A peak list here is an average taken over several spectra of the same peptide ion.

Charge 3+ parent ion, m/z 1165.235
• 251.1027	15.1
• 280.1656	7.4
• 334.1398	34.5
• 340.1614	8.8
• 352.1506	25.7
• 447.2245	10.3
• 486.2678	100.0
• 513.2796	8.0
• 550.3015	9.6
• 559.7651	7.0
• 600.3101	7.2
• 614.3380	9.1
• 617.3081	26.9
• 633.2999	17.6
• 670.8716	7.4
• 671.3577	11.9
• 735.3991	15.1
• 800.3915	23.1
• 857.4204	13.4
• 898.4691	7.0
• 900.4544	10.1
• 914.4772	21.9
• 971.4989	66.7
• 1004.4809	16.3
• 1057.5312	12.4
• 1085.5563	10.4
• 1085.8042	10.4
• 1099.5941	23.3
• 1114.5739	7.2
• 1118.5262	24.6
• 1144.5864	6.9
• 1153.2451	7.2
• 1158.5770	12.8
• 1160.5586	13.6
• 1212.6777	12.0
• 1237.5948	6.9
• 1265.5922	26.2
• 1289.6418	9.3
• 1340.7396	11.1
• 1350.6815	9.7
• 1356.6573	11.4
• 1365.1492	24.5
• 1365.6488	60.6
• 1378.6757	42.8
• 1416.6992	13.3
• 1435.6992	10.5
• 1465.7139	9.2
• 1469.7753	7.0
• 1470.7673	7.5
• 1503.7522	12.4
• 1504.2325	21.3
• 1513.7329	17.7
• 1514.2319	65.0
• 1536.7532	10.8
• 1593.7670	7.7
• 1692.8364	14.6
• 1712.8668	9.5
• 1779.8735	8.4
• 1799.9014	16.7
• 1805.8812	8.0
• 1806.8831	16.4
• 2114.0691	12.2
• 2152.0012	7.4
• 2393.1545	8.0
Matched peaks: 334.1398 (EGF internal), 340.1614 (PGGQ internal), 486.2678 (y5), 550.3015 (y11 2+), 617.3081 (y6), 670.8716 (y14 2+), 735.3991 (y15 2+), 800.3915 (y8-NH3), 900.4544 (y19 2+), 914.4772 (y9), 971.4989 (y10), 1057.5312 (y23 2+), 1099.5941 (y11), 1212.6777 (y12), 1340.7396 (y14), 1469.7753 (y15), 1470.7673 (y15 isotope), 1712.8668 (y18), 1799.9014 (y19), 2114.0691 (y23)
Candidate: N[Deamidated]RELSAEGFN[Deamidated]FIGTGVSGGEEGALKGPSIMPGGQK
Confidence: 90%
Formula: C150H237N41O53S; Intensity explained: 39%; Backbone bonds with an ion: 11 of 34; Species: Escherichia coli

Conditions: Derived from Escherichia coli. Method used for fragmentation: HCD.